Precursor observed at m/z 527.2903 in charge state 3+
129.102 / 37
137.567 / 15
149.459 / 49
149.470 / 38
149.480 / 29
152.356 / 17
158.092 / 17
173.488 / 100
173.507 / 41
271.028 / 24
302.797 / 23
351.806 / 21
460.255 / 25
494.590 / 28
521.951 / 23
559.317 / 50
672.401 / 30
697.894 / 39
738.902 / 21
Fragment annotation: 460.255 y4 | 559.317 y5 +V | 672.401 y6 +I | 697.894 y12^2 | 129.102 y1-H2O | 158.092 a2
Possible identities:
1) NADKHKDVIVNQAK, high
PTMs: none; Monoisotopic mass: 1578.8478 Da; Precursor mass error: +0.8 ppm; Cleavages seen: 4 of 13; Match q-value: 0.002; Precursor neutral mass: 1578.849 Da

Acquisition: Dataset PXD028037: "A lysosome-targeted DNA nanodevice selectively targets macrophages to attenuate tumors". Origin (species): Mus musculus. Cleavage enzyme: trypsin. Instrument = Orbitrap Fusion Lumos; fragmentation = HCD.